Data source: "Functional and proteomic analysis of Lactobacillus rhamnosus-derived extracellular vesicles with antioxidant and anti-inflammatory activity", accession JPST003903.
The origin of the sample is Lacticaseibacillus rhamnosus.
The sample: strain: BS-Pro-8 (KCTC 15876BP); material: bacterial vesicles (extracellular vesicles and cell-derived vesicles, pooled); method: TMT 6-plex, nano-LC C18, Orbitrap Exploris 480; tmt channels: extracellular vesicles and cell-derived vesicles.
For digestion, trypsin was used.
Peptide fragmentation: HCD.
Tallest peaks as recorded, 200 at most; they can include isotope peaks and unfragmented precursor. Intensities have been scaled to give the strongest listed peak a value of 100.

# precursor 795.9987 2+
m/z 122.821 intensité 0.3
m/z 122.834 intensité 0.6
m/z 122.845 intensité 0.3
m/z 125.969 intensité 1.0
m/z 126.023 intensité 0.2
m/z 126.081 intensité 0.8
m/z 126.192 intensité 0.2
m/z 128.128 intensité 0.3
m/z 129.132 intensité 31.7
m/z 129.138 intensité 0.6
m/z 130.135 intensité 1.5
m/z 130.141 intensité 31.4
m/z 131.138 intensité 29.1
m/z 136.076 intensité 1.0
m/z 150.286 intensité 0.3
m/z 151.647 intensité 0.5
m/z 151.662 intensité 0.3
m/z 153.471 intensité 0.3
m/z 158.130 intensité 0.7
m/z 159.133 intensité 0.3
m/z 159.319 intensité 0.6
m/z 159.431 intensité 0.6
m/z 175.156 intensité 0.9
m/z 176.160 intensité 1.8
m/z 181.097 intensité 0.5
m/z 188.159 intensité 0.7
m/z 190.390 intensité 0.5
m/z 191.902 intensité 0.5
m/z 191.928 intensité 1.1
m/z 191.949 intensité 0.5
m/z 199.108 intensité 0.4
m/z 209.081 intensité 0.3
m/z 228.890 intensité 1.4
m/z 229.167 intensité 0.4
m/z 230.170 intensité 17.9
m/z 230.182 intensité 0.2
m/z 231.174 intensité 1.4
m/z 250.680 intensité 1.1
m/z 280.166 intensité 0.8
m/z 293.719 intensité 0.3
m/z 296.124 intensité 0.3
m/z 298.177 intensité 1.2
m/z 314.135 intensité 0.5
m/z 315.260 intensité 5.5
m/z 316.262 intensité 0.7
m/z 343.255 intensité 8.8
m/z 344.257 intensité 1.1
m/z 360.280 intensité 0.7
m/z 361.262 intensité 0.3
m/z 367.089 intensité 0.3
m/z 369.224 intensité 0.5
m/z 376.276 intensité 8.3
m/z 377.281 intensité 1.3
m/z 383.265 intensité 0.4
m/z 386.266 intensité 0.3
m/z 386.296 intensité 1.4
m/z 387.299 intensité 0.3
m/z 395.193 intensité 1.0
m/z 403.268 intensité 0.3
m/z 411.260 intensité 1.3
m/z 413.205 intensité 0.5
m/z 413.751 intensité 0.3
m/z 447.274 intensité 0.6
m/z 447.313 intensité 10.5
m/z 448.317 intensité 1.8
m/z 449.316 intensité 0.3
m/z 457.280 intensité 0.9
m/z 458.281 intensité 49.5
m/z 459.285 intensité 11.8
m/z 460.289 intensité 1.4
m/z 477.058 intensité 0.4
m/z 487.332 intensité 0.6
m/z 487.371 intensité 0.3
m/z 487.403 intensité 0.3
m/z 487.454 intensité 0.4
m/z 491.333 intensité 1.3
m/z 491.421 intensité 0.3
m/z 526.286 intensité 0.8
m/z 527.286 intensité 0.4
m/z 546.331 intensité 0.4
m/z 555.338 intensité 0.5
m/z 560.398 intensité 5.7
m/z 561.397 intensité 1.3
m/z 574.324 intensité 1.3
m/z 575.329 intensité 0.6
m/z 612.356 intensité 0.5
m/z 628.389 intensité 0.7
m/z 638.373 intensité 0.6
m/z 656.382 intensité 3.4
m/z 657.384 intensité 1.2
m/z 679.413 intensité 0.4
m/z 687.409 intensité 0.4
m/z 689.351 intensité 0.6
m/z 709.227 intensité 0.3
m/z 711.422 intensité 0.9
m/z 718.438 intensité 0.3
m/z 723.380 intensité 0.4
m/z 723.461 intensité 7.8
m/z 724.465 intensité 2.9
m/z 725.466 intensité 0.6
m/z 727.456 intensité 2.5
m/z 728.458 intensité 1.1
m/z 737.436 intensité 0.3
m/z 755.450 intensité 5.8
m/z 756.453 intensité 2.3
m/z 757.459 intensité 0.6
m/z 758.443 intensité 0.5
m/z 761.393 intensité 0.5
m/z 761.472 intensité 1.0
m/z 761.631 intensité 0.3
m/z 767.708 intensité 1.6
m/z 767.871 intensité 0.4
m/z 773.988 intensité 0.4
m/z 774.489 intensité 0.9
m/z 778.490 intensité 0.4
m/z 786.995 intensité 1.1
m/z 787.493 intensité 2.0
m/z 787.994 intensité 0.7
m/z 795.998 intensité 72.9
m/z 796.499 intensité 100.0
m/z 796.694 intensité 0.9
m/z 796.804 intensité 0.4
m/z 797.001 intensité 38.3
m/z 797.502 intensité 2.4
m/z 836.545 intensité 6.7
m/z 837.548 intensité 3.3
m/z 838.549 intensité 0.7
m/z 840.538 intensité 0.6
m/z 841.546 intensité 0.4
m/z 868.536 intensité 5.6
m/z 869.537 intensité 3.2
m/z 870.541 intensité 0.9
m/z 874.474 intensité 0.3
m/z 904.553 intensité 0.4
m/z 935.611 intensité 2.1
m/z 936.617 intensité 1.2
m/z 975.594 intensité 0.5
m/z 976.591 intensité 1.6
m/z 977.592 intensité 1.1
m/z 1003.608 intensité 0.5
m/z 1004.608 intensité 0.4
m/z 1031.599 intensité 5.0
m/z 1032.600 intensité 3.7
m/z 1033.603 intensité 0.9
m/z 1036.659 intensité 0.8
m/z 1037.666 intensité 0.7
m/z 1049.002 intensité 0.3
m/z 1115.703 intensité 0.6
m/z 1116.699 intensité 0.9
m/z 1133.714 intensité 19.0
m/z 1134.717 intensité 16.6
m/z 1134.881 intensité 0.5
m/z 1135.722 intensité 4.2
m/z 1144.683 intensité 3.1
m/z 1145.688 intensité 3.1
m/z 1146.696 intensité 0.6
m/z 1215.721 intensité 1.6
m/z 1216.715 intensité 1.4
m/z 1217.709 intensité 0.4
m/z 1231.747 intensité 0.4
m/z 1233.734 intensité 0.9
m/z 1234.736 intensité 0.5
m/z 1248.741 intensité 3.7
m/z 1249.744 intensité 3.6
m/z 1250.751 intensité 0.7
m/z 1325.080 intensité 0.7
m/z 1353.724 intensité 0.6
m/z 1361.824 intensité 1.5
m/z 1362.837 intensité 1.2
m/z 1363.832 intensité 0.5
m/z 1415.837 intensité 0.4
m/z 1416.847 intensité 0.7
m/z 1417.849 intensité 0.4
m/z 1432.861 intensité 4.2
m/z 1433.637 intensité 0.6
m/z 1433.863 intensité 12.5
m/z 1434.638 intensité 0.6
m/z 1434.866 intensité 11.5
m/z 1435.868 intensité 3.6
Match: [TMT6plex]-LDPTVLYIAK[TMT6plex] (confidence 99%)
Calculated monoisotopic mass: 1589.9798 Da; Precursor mass error: +1.9 ppm; Matched intensity: 87%; Cleavages seen: 9 of 9; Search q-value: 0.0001; Protein match: Glutamine--fructose-6-phosphate aminotransferase [isomerizing] (glmS, A0AAP8J3B0); Residues: 165-174; Protein's organism: Lacticaseibacillus rhamnosus; Precursor neutral mass: 1589.983 Da
Fragment assignments: 796.499 is p++ 13C; 795.998 is p++; 458.281 is b2+; 797.001 is p++ 13C2; 129.132 is reporter ion; 130.141 is reporter ion; 131.138 is reporter ion; 1133.714 is y8+; 230.170 is tag ion; 1134.717 is y8+ 13C; 459.285 is b2+ 13C; 447.313 is y2+; 343.255 is b1+; 376.276 is y1+; 723.461 is y4+; 836.545 is y5+; 755.450 is b5+; 560.398 is y3+; 868.536 is b6+; 315.260 is a1+; 1031.599 is b7+; 1135.722 is y8+ 13C2; 1248.741 is y9+; 1032.600 is b7+ 13C; 1249.744 is y9+ 13C; 656.382 is b4+; 837.548 is y5+ 13C; 869.537 is b6+ 13C; 1144.683 is b8+; 1145.688 is b8+ 13C; 724.465 is y4+ 13C; 727.456 is a5+; 797.502 is p++ 13C3; 756.453 is b5+ 13C; 935.611 is y6+; 787.493 is p-H2O++ 13C; 448.317 is y2+ 13C; 1215.721 is b9+; 130.135 is reporter ion; 231.174 is tag ion 13C; 1216.715 is b9+ 13C; 460.289 is b2+ 13C2; 377.281 is y1+ 13C; 561.397 is y3+ 13C; 411.260 is int PTVL; 574.324 is int PTVLY; 298.177 is int PTV; 657.384 is b4+ 13C; 936.617 is y6+ 13C; 786.995 is p-H2O++; 728.458 is a5+ 13C; 344.257 is b1+ 13C; 136.076 is imm Y; 1033.603 is b7+ 13C2; 870.541 is b6+ 13C2; 280.166 is int PTV-H2O; 1036.659 is y7+; 1250.751 is y9+ 13C2; 1037.666 is y7+ 13C; 316.262 is a1+ 13C; 787.994 is p-H2O++ 13C2; 628.389 is a4+; 838.549 is y5+ 13C2; 840.538 is a6+; 757.459 is b5+ 13C2; 129.138 is reporter ion; 1115.703 is y8-H2O+; 575.329 is int PTVLY 13C; 638.373 is b4-H2O+; 1146.696 is b8+ 13C2; 725.466 is y4+ 13C2; 555.338 is b3+; 1003.608 is a7+; 413.205 is int DPTV; 181.097 is int PT-H2O; 314.135 is int DPT; 199.108 is int PT; 1004.608 is a7+ 13C; 1217.709 is b9+ 13C2; 841.546 is a6+ 13C; 687.409 is int PTVLYI; 737.436 is b5-H2O+; 449.316 is y2+ 13C2; 296.124 is int DPT-H2O; 128.128 is reporter ion